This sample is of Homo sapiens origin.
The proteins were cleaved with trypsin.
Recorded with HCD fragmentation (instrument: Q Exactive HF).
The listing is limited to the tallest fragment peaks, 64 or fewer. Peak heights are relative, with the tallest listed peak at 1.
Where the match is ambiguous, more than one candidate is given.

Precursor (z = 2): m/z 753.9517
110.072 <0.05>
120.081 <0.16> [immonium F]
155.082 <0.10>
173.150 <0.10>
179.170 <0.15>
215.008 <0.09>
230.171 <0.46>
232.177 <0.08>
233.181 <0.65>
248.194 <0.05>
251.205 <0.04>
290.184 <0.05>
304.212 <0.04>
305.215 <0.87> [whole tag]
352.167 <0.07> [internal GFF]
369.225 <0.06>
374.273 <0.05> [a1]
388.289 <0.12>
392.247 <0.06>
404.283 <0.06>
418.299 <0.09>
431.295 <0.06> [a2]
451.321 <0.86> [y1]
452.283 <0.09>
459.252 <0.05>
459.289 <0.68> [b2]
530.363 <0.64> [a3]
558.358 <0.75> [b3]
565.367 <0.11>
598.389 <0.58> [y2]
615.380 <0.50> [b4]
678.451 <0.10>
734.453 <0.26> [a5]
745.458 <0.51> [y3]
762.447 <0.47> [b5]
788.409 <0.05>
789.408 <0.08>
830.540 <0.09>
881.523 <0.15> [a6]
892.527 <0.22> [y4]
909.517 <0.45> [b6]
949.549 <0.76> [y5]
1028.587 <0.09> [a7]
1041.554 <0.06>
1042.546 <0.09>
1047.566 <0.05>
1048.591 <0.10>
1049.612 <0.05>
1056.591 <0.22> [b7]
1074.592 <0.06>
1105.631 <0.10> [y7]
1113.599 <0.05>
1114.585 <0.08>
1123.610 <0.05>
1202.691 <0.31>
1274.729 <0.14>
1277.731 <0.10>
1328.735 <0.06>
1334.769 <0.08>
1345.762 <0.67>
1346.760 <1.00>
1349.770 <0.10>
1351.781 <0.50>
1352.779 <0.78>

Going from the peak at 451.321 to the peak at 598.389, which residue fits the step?
The distance between the peaks is 147.068, which fits the residue mass of phenylalanine (F), 147.068.

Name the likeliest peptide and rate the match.
[TMTpro]-PGVGFFFK[TMTpro] (confidence 0.99)

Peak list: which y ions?
y1, y2, y3, y4, y5 and y7.

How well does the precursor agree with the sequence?
The computed m/z is 753.9519; the error is therefore -0.2 ppm.